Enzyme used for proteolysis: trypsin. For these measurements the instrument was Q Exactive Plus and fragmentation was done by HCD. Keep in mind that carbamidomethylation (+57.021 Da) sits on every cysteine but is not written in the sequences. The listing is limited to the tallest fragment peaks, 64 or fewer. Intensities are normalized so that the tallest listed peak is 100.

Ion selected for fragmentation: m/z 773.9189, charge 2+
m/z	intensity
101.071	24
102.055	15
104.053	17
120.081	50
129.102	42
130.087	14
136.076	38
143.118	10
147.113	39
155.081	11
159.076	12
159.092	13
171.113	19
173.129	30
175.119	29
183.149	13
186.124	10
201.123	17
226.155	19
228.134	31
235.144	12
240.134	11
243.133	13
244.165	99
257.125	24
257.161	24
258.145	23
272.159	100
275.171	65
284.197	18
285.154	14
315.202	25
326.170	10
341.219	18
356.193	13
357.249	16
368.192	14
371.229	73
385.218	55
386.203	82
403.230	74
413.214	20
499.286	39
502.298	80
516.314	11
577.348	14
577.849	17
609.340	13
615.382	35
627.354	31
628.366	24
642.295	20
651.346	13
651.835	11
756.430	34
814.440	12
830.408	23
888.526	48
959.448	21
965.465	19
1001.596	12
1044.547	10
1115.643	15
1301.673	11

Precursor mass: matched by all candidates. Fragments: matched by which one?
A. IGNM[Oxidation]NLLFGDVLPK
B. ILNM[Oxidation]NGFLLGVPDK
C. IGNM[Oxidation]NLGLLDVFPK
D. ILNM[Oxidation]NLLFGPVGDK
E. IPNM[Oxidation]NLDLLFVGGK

A.

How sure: very strong, 99%
Identified fragments:
| m/z | ion |
|---|---|
| 104.053 | immonium M |
| 120.081 | immonium F |
| 129.102 | y1-H2O |
| 130.087 | y1-NH3 |
| 143.118 | a2 |
| 147.113 | y1 |
| 171.113 | b2 |
| 226.155 | y2-H2O |
| 244.165 | y2 |
| 257.161 | a3 |
| 285.154 | b3 |
| 341.219 | internal NLL |
| 357.249 | y3 |
| 368.192 | b4-CH4SO |
| 628.366 | y6 |
| 642.295 | b6-NH3 |
| 888.526 | y8 |
| 1001.596 | y9 |
| 1115.643 | y10 |